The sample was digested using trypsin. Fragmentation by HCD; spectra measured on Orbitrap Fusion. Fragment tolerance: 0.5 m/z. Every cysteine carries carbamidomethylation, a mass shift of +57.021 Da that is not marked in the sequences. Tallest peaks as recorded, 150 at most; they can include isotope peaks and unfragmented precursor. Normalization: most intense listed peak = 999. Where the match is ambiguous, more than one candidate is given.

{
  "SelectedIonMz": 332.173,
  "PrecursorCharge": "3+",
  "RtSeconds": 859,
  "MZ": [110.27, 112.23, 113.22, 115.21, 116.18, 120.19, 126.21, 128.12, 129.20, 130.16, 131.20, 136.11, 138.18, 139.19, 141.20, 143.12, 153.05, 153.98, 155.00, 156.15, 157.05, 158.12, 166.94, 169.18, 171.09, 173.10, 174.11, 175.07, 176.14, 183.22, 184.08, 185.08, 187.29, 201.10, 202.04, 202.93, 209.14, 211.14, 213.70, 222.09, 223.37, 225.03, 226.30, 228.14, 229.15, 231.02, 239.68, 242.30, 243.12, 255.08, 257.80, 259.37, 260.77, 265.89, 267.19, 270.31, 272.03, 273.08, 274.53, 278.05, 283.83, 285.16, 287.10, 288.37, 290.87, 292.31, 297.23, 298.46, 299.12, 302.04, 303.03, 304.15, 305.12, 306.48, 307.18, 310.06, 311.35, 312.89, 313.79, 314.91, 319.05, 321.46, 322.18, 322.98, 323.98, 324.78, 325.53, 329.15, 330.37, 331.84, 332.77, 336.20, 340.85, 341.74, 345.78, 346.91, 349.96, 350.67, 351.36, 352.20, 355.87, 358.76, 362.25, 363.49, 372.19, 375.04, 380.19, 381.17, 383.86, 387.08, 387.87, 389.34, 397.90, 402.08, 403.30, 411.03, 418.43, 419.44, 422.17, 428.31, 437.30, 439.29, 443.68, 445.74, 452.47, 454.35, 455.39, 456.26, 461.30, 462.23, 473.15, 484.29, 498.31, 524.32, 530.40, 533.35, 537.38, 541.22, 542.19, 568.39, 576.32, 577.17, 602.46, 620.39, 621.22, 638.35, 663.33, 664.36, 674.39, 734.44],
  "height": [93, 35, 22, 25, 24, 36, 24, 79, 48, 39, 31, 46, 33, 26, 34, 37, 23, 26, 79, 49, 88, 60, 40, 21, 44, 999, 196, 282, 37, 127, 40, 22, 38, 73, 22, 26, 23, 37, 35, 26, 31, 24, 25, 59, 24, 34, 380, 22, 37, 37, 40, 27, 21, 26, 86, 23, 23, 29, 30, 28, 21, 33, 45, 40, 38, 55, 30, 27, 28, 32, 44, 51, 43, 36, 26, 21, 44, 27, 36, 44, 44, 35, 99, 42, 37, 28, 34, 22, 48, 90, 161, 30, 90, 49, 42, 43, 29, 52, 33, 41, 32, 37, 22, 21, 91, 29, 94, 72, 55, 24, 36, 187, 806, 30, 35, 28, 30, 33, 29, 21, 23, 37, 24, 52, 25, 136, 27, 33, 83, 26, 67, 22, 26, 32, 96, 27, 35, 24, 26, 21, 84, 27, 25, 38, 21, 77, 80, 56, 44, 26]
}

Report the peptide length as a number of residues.
Its length is 8 residues.

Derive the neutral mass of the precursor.
With 1.00728 as the proton mass, (m/z − 1.00728) × 3 = 993.497 Da.

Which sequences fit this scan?
SLNSDRFR
Match confidence: very strong, 99%
Also possible: none

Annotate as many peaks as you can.
157.05 (y1-H2O); 173.10 (a2); 175.07 (y1); 183.22 (b2-H2O); 239.68 (y3²⁺); 322.18 (y2); 340.85 (y5²⁺); 397.90 (y6²⁺); 454.35 (y7²⁺); 461.30 (y3-NH3); 462.23 (y3-NH3 isotope); 576.32 (y4-NH3); 577.17 (y4-NH3 isotope)

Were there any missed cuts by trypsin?
Missed cleavage count: 1; located after R6.